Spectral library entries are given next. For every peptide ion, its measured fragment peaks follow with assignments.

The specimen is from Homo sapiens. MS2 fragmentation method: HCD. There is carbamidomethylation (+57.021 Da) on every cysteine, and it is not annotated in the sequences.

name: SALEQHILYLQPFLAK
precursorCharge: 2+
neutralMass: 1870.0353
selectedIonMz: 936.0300
mz: [110.0723, 120.0815, 129.1031, 136.0764, 147.1132, 159.0768, 163.8138, 166.6662, 175.1203, 181.5132, 190.8730, 211.7351, 213.0860, 217.0838, 217.1357, 218.1501, 229.1199, 242.1503, 245.1295, 272.1630, 286.1018, 331.2348, 340.1584, 358.2146, 361.1849, 401.2058, 447.2620, 506.0347, 528.2828, 575.3568, 638.3250, 648.3047, 666.3206, 678.8649, 680.3685, 680.8630, 682.3967, 752.3505, 777.3884, 779.4150, 780.4048, 816.4887, 880.4222, 881.4156, 885.3798, 891.4801, 892.5041, 927.5163, 929.0957, 969.3974, 979.5544, 993.5035, 1055.5531, 1092.6451, 1094.0215, 1106.6079, 1122.0439, 1168.6318, 1205.7291, 1207.7837, 1296.6998, 1342.7921, 1359.7415, 1368.1019]
intensity: [11, 15, 14, 16, 15, 8, 6, 6, 17, 5, 6, 6, 6, 6, 6, 35, 7, 8, 9, 8, 7, 15, 8, 16, 11, 16, 9, 8, 9, 100, 32, 11, 55, 10, 10, 11, 8, 14, 11, 73, 13, 17, 13, 16, 11, 10, 50, 13, 9, 9, 49, 17, 41, 56, 13, 14, 32, 34, 35, 10, 58, 33, 17, 10]
annotation: ["imm(H)", "imm(F)", "y1-H2O", "imm(Y)", "y1", "b2", null, null, null, null, null, null, null, null, "internal-PF-CO", "y2", null, "internal-LQ", "internal-PF", "b3", null, "y3", null, "internal-PFL", null, "b4", null, null, "b9++", "y5", "a6", "b6-H2O", "b6", null, null, null, null, null, null, "b7", null, "y7", null, null, null, null, "b8", "p-NH3++", null, null, "y8", null, "b9", "y9", null, null, null, "b10", "y10", null, "b11", "y11", null, null]
Estimated confidence: 99%